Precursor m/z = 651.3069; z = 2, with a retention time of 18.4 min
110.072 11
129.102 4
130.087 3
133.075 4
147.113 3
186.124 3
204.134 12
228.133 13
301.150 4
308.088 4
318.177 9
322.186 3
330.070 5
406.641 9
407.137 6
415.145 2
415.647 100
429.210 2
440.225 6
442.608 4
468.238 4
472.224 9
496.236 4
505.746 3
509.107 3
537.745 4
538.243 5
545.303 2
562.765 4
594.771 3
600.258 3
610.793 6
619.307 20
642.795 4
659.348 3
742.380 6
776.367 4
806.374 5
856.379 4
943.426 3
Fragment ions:
immonium H 110.072
y_1-H2O 129.102
y_1-NH3 130.087
y_1 147.113
y_2-H2O 186.124
y_2 204.134
b_2 228.133
y_3-NH3 301.150
y_3 318.177
y_4-NH3 429.210
y_8-CH4SO^2 440.225
a_4 468.238
y_8^2 472.224
b_4 496.236
y_9-CH4SO^2 505.746
y_9^2 537.745
y_9^2 M+1 538.243
y_5 545.303
y_10-CH4SO^2 562.765
y_10^2 594.771
parent-CH4SO^2 619.307
parent-NH3^2 642.795
y_6 659.348
y_7-CH4SO 742.380
y_7 806.374
b_7 856.379
Best candidate: LNMHM[Oxidation]NVQNGK [0.99]
Mods: oxidation on M5
Molecular formula: C52H88N18O17S2
Calculated monoisotopic mass: 1300.6016 Da
Precursor error: -1.8 ppm
Cleavages seen: 10 of 10
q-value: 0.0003
From protein: Amyloid-beta precursor protein (App, P12023)
Protein's organism: Mus musculus
Measured neutral mass: 1300.599 Da
Residues whose order the peaks leave open: none

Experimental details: The sample was sourced from Mus musculus. Sample conditions: material: cerebrospinal fluid; extract: ENRICH-iST bead enrichment. For digestion, trypsin was used. Analysis was carried out on Q Exactive.